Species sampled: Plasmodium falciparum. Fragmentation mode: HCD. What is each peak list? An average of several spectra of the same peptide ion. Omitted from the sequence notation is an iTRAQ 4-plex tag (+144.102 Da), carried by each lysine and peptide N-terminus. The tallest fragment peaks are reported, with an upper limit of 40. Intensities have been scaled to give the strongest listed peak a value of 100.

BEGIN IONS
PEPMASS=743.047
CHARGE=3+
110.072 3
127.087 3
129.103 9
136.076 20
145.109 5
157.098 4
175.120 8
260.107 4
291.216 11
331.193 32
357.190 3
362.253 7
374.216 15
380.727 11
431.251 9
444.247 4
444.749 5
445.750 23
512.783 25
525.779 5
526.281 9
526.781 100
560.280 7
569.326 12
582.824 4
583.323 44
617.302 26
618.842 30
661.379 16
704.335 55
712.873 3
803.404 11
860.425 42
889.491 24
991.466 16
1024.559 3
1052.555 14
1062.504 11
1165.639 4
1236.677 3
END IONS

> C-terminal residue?
It is arginine (R).

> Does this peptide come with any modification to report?
Modifications to report: none.

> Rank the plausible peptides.
* EKDVEYLAMGVSGGEAGAR: near certain

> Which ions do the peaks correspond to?
175.120	y(1)
374.216	y(4)
560.280	y(6)
617.302	y(7)
704.335	y(8)
803.404	y(9)
860.425	y(10)
991.466	y(11)
1062.504	y(12)
661.379	b(3)
331.193	b(3)^2
380.727	b(4)^2
889.491	b(5)
1052.555	b(6)
526.781	b(6)^2
1165.639	b(7)
583.323	b(7)^2
1236.677	b(8)
618.842	b(8)^2
712.873	b(10)^2
357.190	y(4)-NH3
1024.559	a(6)
129.103	internal GV-CO
157.098	internal GV
260.107	internal AMG
136.076	imm Y
145.109	whole tag

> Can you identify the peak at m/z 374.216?
For m/z 374.216, the assignment is y(4): the last 4 residues (AGAR), charge 1+.

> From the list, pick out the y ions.
y1, y4, y6, y7, y8, y9, y10, y11 and y12.

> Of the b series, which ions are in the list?
b3, b4, b5, b6, b7, b8 and b10.